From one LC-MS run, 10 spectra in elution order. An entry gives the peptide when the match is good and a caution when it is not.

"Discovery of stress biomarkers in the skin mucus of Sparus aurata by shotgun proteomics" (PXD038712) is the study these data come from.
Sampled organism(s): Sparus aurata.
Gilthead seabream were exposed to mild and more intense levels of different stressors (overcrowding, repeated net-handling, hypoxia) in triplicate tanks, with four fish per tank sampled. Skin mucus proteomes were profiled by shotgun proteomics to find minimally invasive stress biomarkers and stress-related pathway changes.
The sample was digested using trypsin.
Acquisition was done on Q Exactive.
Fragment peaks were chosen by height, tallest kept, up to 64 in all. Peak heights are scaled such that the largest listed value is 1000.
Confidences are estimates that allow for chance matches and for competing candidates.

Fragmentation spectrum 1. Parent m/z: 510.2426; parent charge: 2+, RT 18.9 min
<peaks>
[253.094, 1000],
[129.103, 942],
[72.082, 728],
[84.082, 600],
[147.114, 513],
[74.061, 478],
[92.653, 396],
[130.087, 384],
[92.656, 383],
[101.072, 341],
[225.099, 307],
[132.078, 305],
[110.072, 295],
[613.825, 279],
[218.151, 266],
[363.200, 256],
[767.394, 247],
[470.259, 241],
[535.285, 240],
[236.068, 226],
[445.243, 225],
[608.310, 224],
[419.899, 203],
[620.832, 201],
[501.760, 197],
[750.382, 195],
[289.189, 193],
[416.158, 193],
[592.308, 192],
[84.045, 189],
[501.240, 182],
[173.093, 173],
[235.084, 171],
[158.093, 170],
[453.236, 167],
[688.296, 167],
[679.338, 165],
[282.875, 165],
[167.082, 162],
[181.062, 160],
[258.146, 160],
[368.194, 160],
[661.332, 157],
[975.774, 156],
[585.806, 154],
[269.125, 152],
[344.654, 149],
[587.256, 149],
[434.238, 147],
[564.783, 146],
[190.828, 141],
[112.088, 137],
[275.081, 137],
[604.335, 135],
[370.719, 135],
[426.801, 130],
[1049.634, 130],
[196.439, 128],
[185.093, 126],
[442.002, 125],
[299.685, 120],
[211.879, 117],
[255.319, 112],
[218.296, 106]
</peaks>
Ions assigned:
253.094 b2
129.103 y1-18
72.082 Imm-V
84.082 Imm-K-17
147.114 y1
130.087 y1-17
225.099 a2
110.072 Imm-H
218.151 y2
767.394 y7
289.189 y3
416.158 b3
84.045 Imm-E-18
501.240 p-18^2
235.084 b2-18
258.146 internal SVA
604.335 y6
Ranked matches:
1) DHYESVAAK (near certain)
Calculated mass: 1018.4720 Da
Intensity explained: 42%
Source protein: Keratin, type I cytoskeletal 13-like (LOC115575999, A0A671WEC4)
Position in protein: 273-281
Taxon: Sparus aurata
Residues the ladder does not order: D1-H2, E4-V6

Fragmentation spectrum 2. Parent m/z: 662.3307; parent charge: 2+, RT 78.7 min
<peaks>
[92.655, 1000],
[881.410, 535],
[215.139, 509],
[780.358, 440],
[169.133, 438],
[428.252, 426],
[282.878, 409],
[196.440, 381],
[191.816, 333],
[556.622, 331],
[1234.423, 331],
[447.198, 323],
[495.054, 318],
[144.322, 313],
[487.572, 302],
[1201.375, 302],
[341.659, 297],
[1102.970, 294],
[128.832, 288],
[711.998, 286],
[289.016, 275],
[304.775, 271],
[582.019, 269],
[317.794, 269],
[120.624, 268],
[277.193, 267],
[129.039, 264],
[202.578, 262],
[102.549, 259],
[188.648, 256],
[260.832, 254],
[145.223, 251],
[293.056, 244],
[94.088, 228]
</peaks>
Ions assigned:
881.410 y7
215.139 a2
780.358 y6
Ranked matches:
1) ELSLTNFDTQR (toss-up)

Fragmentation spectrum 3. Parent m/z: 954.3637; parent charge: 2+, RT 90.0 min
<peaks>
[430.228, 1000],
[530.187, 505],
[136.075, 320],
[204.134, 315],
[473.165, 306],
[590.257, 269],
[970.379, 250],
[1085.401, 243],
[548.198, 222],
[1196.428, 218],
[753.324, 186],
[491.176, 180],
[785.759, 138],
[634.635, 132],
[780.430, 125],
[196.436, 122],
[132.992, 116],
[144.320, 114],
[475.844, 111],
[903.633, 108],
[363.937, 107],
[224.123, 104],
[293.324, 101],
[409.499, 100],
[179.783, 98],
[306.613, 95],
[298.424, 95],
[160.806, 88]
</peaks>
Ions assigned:
430.228 y4
530.187 b5-18
136.075 Imm-Y
204.134 y2
473.165 b4-18
590.257 y5
970.379 y8
1085.401 y9
548.198 b5
1196.428 y10-17
753.324 y6
491.176 b4
Ranked matches:
1) (pyro)-QDYTGFQDGC(cam)YC(cam)PEGK (near certain)
Calculated mass: 1906.7138 Da
Intensity explained: 70%
Residues the ladder does not order: Q1-T4, F6-Q7, G9-C10, P13-E14, G15-K16

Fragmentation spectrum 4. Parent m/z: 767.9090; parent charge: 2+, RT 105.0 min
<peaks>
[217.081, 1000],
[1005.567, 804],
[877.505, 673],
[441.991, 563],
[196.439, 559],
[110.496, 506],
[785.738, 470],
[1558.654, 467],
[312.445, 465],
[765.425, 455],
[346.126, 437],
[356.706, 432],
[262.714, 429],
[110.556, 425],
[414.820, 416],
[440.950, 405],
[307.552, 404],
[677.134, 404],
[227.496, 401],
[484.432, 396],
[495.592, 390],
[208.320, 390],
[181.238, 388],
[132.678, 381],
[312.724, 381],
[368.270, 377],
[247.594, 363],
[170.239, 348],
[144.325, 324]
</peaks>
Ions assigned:
217.081 b2
1005.567 y8
877.505 y7
346.126 b3
Ranked matches:
1) TDEALQLYNQVIK (very likely)
Calculated mass: 1533.8039 Da
Intensity explained: 22%
Source protein: Signal recognition particle subunit SRP72 (SRP72, A0A671UWD8)
Position in protein: 238-250
Taxon: Sparus aurata
Residues the ladder does not order: T1-D2, A4-L5, L7-K13

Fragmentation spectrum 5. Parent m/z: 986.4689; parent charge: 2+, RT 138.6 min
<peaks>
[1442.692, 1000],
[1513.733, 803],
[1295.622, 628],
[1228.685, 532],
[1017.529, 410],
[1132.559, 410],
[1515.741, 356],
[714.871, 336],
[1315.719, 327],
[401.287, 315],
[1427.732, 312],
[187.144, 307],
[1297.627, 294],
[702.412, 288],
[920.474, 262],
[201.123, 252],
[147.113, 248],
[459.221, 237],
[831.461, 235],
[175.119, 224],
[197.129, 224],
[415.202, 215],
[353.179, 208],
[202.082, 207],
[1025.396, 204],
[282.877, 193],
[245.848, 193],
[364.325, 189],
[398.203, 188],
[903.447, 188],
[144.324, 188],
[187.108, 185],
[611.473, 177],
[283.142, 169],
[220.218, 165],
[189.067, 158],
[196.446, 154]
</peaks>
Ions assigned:
1442.692 y11
1513.733 y12
1295.622 y10
1017.529 y8
1132.559 y9
401.287 y3
702.412 y6
459.221 b5
831.461 y7
175.119 y1
202.082 b2
Ranked matches:
1) SNSGLAFYDWETAELIR (very likely)
Calculated mass: 1970.9374 Da
Intensity explained: 43%
Source protein: Coatomer subunit beta' (LOC115572341, A0A671W6E6)
Position in protein: 443-459
Taxon: Sparus aurata
Residues the ladder does not order: S1-N2, S3-L5, T12-E14

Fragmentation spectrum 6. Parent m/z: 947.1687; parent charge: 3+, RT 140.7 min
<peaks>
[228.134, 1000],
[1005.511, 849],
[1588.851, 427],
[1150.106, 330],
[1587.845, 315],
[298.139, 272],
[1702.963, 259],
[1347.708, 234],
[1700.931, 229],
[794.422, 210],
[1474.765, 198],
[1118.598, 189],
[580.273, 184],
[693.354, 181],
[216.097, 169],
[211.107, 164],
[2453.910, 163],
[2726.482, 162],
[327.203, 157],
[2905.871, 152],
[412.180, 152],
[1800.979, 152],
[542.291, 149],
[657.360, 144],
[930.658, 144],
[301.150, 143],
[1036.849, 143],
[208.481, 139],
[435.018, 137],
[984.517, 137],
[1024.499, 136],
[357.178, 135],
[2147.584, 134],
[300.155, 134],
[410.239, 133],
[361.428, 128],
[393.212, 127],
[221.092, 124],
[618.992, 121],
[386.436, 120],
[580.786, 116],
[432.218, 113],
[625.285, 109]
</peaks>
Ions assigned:
228.134 b2
1005.511 y8
1588.851 y13 13C
1587.845 y13
298.139 internal PAE
1700.931 y14
794.422 y6
1474.765 y12
1118.598 y9
693.354 b7-17
216.097 internal TN
211.107 b2-17
327.203 b3
412.180 internal NPAE
542.291 b5
657.360 y5
301.150 internal NSV
357.178 internal IQD
410.239 b4-18
Ranked matches:
1) INVTNPAENSVIIQDLLPNHSYLFK (very likely)
Calculated mass: 2838.4916 Da
Intensity explained: 59%
Source protein: Integrin beta (ITGB4, A0A671XA95)
Position in protein: 1627-1651
Taxon: Sparus aurata
Residues the ladder does not order: I1-N2, T4-N5, P6-V11, Q14-L16, P18-N19, S21-K25

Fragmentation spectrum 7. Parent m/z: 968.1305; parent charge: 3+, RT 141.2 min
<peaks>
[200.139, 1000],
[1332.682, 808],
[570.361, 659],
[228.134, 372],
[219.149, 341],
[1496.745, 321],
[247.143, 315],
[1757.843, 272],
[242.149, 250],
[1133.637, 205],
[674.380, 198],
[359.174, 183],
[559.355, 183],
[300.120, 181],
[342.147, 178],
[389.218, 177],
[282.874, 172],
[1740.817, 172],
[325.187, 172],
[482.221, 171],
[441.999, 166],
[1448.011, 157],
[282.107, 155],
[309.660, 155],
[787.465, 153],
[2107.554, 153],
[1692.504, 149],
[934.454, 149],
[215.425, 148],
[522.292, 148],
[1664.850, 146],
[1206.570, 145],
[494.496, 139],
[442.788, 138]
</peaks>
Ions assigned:
200.139 a2
1332.682 y12
228.134 b2
1757.843 y15
674.380 y6
359.174 b3
559.355 y5
300.120 internal SPD
342.147 b3-17
1740.817 y15-17
282.107 internal SPD-18
787.465 y7
Ranked matches:
1) NLMSSPDSSIIDFYPDDFAIDLNGKK (very likely)
Calculated mass: 2901.3742 Da
Intensity explained: 46%
Source protein: 5'-3' exoribonuclease (XRN2, A0A671WZZ8)
Position in protein: 628-653
Taxon: Sparus aurata
Residues the ladder does not order: N1-L2, S4-I11, D12-Y14, P15-A19, L22-K26

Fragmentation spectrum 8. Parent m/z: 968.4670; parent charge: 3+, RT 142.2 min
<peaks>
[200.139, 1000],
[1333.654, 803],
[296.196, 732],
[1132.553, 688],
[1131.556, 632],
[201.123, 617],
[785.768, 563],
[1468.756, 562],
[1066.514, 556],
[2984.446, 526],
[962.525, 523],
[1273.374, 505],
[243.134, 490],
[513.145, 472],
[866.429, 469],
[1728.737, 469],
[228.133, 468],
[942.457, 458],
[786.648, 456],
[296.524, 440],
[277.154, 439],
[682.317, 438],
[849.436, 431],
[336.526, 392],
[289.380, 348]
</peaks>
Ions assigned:
296.196 b3-18
1132.553 y9 13C
1131.556 y9
201.123 b2
1066.514 y19^2
866.429 y7
682.317 y5
Ranked matches:
1) LSIVDDEPTLDGMGMVVHQALTEYNR (toss-up)

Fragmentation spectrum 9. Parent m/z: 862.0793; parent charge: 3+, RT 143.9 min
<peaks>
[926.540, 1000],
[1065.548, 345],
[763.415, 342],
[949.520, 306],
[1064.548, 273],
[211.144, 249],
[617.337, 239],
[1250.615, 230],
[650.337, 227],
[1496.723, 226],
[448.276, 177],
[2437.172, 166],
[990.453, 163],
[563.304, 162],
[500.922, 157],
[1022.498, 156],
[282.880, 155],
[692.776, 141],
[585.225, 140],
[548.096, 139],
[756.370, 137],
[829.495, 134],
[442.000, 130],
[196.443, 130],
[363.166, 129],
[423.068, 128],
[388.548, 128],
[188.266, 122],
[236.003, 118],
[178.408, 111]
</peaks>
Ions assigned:
1065.548 y10 13C
763.415 y7
949.520 y9
1064.548 y10
1250.615 y11
650.337 y6
448.276 y4
990.453 b9
563.304 y5
363.166 b3
Ranked matches:
1) QSFVGEINDVNMWDSVLSDSTIK (very likely)
Calculated mass: 2583.2163 Da
Intensity explained: 38%
Residues the ladder does not order: Q1-F3, V4-D9, V10-M12, S15-V16, S20-K23

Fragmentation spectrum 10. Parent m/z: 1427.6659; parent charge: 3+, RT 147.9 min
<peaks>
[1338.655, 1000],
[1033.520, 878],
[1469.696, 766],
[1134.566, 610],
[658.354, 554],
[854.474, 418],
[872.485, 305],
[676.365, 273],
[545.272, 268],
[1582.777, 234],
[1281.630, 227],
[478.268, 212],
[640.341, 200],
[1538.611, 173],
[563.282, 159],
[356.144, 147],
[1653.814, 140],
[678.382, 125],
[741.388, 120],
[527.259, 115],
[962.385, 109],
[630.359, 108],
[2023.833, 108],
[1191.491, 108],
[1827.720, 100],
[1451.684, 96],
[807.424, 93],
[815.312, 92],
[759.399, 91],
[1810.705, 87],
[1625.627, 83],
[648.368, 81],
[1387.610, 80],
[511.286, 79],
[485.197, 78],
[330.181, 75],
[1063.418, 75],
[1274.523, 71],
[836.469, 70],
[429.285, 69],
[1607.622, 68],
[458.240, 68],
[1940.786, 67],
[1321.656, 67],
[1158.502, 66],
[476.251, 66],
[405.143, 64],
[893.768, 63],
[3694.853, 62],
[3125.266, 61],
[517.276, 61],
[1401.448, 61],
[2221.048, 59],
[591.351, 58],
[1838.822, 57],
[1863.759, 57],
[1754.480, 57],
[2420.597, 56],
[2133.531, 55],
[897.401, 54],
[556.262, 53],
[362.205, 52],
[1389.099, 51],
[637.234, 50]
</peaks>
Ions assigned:
1338.655 y12
1033.520 y9
1469.696 y13
1134.566 y10
658.354 b7-18
854.474 b9-18
872.485 b9
676.365 b7
545.272 b6-18
1582.777 y14
1281.630 y11
478.268 y4
563.282 b6
356.144 internal PEE
1653.814 y15
678.382 y6
1451.684 y13-18
807.424 y7
648.368 a7
485.197 internal PGQSD
458.240 b5-18
476.251 b5
405.143 internal DSMA
591.351 y5
556.262 internal PEESL
362.205 b3
Ranked matches:
1) FLTGGSIPVPGQSDSENFTQTMDSMAIMGFTPEESLSMLK (very likely)
Calculated mass: 4279.9673 Da
Intensity explained: 70%
Source protein: Myosin-10-like (myh14, A0A671X9Y8)
Position in protein: 342-381
Taxon: Sparus aurata
Residues the ladder does not order: F1-T3, P8-V9, P10-M25, P32-E33, S37-K40